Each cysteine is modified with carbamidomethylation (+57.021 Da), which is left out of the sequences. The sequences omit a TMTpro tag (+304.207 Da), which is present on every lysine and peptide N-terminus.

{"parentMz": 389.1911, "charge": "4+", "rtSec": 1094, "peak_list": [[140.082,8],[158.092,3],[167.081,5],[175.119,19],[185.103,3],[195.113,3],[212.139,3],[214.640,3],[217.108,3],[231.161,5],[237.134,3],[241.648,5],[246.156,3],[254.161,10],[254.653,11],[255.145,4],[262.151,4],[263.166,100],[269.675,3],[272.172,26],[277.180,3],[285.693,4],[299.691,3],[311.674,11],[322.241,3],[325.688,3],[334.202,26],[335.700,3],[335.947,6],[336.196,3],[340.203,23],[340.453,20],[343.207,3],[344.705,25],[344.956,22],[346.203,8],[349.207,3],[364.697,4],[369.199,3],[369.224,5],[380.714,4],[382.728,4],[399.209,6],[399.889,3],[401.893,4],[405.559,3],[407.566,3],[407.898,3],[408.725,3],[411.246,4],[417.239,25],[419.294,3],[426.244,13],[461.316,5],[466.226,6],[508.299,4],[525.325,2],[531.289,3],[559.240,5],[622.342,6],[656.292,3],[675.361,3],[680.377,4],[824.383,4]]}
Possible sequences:
- RHS[Phospho]PS[Phospho]PRPR (confidence 0.99)
Elemental formula: C53[13C]7H103N21[15N]2O21P2
Calculated mass: 1552.7350 Da
Share of listed intensity explained: 47%
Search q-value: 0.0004
Source protein: Serine/arginine repetitive matrix protein 1 (SRRM1, Q8IYB3)
Protein positions: 681-689
Species: Homo sapiens
Neutral mass: 1552.735 Da
Order taken from the database: S3-S5
Fragment annotation:
ion	m/z
y1	175.119
y2	272.172
y3^2+	214.640
y4	525.325
y4^2+	263.166
b1	461.316
b1^2+	231.161
b2^2+	299.691
y1-NH3	158.092
y2-H2O	254.161
y2-NH3	255.145
y3-NH3	411.246
y4-NH3	508.299
y4-NH3^2+	254.653
y6-H3PO4^2+	346.203
b3-H3PO4^2+	334.202
b4-H3PO4^2+	382.728
b5-H3PO4^2+	466.226
precursor-H3PO4^4+	364.697

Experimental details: The biological source of the sample is Homo sapiens. The enzyme used for digestion was trypsin. Mass spectrometer: Orbitrap Ascend. Fragmentation method: HCD.